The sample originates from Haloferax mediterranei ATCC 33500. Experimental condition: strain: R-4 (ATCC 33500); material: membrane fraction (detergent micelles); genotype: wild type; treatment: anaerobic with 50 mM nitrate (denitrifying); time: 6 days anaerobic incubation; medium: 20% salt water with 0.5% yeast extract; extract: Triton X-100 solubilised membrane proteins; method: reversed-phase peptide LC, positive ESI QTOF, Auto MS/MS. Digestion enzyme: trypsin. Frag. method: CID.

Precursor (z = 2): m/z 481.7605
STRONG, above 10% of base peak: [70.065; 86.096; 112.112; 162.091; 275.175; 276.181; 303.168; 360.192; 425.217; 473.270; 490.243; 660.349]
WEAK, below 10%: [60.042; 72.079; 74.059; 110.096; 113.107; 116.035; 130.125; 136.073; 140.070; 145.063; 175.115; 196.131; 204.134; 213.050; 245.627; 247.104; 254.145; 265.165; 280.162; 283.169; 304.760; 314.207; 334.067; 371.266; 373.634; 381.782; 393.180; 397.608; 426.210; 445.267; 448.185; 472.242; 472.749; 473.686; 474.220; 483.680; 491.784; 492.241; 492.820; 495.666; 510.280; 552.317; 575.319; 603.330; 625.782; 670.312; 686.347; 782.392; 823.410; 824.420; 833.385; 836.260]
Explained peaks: {"490.243": "y4", "245.627": "y4(2+)", "603.330": "y5 +L", "660.349": "y6 +G", "823.410": "y7 +Y", "303.168": "b2 +[Delta:H(2)C(2)]-IY", "360.192": "b3 +G", "473.270": "b4 +L", "472.242": "y4-H2O", "552.317": "b5-H2O", "112.112": "a1", "275.175": "a2", "472.749": "precursor-H2O(2+)", "70.065": "imm. P", "86.096": "imm. L/I", "136.073": "imm. Y"}
Peptide call: [Delta:H(2)C(2)]-IYGLPSMR
Conf.: probable
Mods: an acetaldehyde adduct on the N-terminus; Explained intensity: 63%; Protein match: Nitrous-oxide reductase (nosZ, I3R9L6); Protein positions: 123-130; Residues the ladder does not order: P5-R8